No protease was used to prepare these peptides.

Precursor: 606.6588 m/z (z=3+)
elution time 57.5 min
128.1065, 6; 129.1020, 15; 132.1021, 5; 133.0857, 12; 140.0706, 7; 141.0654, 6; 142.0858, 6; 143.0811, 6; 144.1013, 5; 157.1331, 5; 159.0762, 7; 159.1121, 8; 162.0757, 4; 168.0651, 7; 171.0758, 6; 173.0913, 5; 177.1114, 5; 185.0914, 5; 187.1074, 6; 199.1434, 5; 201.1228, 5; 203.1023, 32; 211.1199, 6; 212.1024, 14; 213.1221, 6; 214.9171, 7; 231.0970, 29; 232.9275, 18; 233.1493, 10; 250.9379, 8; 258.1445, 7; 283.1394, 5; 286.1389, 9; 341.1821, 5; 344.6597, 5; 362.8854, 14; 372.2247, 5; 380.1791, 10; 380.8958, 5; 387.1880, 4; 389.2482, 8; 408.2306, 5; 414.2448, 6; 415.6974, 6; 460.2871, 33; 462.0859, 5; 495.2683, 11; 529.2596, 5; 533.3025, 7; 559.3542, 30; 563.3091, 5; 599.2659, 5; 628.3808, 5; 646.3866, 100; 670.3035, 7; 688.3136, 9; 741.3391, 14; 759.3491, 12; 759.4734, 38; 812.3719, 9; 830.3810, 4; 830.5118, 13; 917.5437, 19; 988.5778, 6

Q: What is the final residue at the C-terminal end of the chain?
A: It is leucine or isoleucine (L/I).

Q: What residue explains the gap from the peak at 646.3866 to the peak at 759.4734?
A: Gap of 113.0868 observed, consistent with residue mass 113.0841 for leucine or isoleucine (L/I).

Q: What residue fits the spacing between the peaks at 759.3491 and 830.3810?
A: The step is 71.0319; alanine (A) has residue mass 71.0371 and matches it.

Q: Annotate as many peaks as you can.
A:
m/z 132.1021: y1 +L
m/z 233.1493: y2 +T
m/z 389.2482: y3 +R
m/z 460.2871: y4 +A
m/z 559.3542: y5 +V
m/z 646.3866: y6 +S
m/z 759.4734: y7 +I
m/z 830.5118: y8 +A
m/z 917.5437: y9 +S
m/z 988.5778: y10 +A
m/z 231.0970: b2 +TE
m/z 688.3136: b7
m/z 759.3491: b8 +A
m/z 830.3810: b9 +A
m/z 372.2247: y3-17
m/z 628.3808: y6-18
m/z 599.2659: b6-18
m/z 670.3035: b7-18
m/z 741.3391: b8-18
m/z 812.3719: b9-18
m/z 203.1023: a2
m/z 141.0654: int(TG-18)
m/z 143.0811: int(AA)
m/z 159.0762: int(TG)
m/z 159.1121: int(SV-28)
m/z 187.1074: int(SV)
m/z 201.1228: int(IS)
m/z 258.1445: int(TGV)
m/z 286.1389: int(GVE)
m/z 387.1880: int(ETGV)
m/z 414.2448: int(SVAR)

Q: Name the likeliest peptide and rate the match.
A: TETGVEAAAASAISVARTL
Confidence in the match: very strong